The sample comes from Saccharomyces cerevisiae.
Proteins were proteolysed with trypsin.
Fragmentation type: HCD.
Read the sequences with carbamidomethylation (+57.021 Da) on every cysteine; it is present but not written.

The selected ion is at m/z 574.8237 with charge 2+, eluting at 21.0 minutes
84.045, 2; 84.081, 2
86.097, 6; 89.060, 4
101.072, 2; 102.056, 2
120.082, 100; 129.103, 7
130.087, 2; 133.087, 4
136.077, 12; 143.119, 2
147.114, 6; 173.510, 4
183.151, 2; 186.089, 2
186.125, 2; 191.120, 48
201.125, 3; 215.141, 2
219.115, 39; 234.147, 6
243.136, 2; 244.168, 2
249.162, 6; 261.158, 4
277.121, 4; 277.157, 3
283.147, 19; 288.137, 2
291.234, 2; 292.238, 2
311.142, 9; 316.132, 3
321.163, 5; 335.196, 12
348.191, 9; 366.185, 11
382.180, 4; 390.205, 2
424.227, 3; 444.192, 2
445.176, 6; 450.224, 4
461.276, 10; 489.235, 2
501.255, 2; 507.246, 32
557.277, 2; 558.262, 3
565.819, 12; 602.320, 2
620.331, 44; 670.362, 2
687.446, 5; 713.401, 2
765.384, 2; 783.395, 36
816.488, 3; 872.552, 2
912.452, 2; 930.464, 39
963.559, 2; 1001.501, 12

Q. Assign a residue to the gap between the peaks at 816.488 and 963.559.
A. The match is phenylalanine (F): gap 147.071, residue mass 147.068.

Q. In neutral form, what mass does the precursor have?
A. (m/z − 1.00728) × 2 = 1147.633 Da.

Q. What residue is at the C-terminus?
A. Lysine (K).

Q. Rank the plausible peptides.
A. QGFELILSNK (confidence 0.99)

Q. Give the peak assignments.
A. 84.045 E-H2O immonium; 84.081 K-NH3 immonium; 86.097 L/I immonium; 101.072 a1; 102.056 E immonium; 120.082 F immonium; 129.103 y1-H2O; 130.087 y1-NH3; 147.114 y1; 186.089 b2; 261.158 y2; 316.132 b3-NH3; 348.191 y3; 390.205 internal FEL; 444.192 b4-H2O; 445.176 b4-NH3; 461.276 y4; 557.277 b5-H2O; 558.262 b5-NH3; 565.819 parent-H2O 2+; 670.362 b6-H2O; 687.446 y6; 816.488 y7; 963.559 y8
Likely also present: FAFYLGDTSK, 2+, precursor 574.79. Ions: 219.115 b2; 234.147 y2; 335.196 y3; 366.185 b3; 450.224 y4; 507.246 y5; 620.331 y6; 783.395 y7; 930.464 y8; 1001.501 y9